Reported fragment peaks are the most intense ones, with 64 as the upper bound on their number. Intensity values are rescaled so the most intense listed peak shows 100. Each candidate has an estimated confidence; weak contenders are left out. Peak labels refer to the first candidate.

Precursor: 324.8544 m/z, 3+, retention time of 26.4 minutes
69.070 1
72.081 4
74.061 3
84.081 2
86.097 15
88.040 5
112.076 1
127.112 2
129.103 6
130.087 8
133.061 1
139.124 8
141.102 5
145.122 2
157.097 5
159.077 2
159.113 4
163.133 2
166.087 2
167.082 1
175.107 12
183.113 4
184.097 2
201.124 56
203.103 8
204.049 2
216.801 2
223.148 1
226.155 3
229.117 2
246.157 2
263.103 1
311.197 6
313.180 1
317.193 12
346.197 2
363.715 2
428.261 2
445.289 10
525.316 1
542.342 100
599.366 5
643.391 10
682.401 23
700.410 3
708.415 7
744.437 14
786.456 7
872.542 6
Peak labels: 246.16 = y2, 317.19 = y3, 445.29 = y4, 223.15 = y4²⁺, 542.34 = y5, 643.39 = y6, 744.44 = y7, 229.12 = b2, 428.26 = y4-NH3, 525.32 = y5-NH3, 363.72 = y7-H2O²⁺, 88.04 = a1, 201.12 = a2, 175.11 = internal TT-CO, 203.10 = internal TT, 226.16 = internal PK, 74.06 = imm T, 84.08 = imm K-NH3, 86.10 = imm L/I
Best hit: DITTPKAAR, 99%
PTMs: none; Molecular formula: C41H73N13O14; Monoisotopic mass: 971.5400 Da; Error: +1.4 ppm; Backbone bonds with an ion: 6 of 8; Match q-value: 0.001; Protein's organism: Homo sapiens

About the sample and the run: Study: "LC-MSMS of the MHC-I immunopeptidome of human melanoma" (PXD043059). The sample comes from Homo sapiens. Experimental condition: extract: MHC class I immunoprecipitated peptides. No enzymatic digestion preceded the measurement of these peptides. Data were collected on orbitrap.